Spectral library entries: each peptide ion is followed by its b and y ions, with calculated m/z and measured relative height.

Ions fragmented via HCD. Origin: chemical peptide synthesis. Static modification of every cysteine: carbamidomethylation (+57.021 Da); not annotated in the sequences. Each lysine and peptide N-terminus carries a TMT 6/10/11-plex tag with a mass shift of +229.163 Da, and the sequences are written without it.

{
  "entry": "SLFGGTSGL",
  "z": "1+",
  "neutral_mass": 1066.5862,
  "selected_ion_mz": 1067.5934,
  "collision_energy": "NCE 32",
  "data": [[189.123, 1, "y2"], [276.155, 3, "y3"], [317.202, 66, "b1"], [377.203, 1, "y4"], [430.286, 100, "b2"], [434.225, 1, "y5"], [491.246, 3, "y6"], [577.355, 78, "b3"], [634.376, 39, "b4"], [638.314, 5, "y7"], [691.398, 36, "b5"], [751.398, 3, "y8"], [792.445, 35, "b6"], [879.477, 23, "b7"], [936.499, 17, "b8"]]
}

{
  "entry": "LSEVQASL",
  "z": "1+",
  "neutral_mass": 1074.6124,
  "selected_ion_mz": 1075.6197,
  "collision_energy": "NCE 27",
  "data": [[343.254, 33, "b1"], [418.230, 3, "y4"], [430.286, 17, "b2"], [517.298, 1, "y5"], [559.329, 69, "b3"], [658.397, 95, "b4"], [733.373, 2, "y7"], [786.456, 100, "b5"], [857.493, 95, "b6"], [944.525, 54, "b7"]]
}

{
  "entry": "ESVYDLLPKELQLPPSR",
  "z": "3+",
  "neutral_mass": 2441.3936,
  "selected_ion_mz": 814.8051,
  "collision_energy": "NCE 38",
  "data": [[175.119, 21, "y1"], [359.213, 32, "b1"], [446.245, 22, "b2"], [456.257, 63, "y4"], [545.313, 29, "b3"], [569.341, 12, "y5"], [648.896, 1, "y9++"], [697.422, 100, "y10++"], [708.377, 14, "b4"], [752.445, 10, "b9++"], [753.964, 15, "y11++"], [810.506, 55, "y12++"], [816.966, 18, "b10++"], [823.404, 100, "b5"], [868.019, 5, "y13++"], [873.508, 14, "b11++"], [936.488, 38, "b6"], [937.537, 46, "b12++"], [949.551, 9, "y14++"], [994.079, 17, "b13++"], [999.085, 3, "y15++"], [1042.601, 10, "y16++"], [1049.572, 27, "b7"], [1134.648, 6, "b16++"], [1296.784, 3, "y9"], [1393.836, 23, "y10"]]
}

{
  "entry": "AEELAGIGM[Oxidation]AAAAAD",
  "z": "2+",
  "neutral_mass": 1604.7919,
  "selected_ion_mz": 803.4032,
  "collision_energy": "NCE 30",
  "data": [[134.045, 1, "y1"], [205.082, 5, "y2"], [430.250, 2, "b2"], [559.292, 100, "b3"], [672.377, 9, "b4"], [743.414, 23, "b5"], [800.435, 31, "b6"], [913.519, 45, "b7"], [970.541, 18, "b8"], [1117.576, 6, "b9"], [1188.613, 4, "b10"], [1259.650, 4, "b11"], [1330.687, 2, "b12"]]
}

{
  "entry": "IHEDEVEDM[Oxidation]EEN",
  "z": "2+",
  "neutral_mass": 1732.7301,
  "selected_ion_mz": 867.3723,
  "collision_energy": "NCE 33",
  "data": [[133.061, 14, "y1"], [262.103, 5, "y2"], [343.254, 13, "b1"], [391.146, 3, "y3"], [476.750, 20, "b6++"], [480.313, 14, "b2"], [538.181, 4, "y4"], [541.272, 17, "b7++"], [598.785, 100, "b8++"], [609.356, 11, "b3"], [653.208, 2, "y5"], [672.303, 31, "b9++"], [724.383, 28, "b4"], [736.824, 23, "b10++"], [801.346, 7, "b11++"], [853.425, 51, "b5"], [952.494, 47, "b6"], [1081.536, 39, "b7"], [1196.563, 35, "b8"], [1343.599, 4, "b9"], [1472.641, 3, "b10"]]
}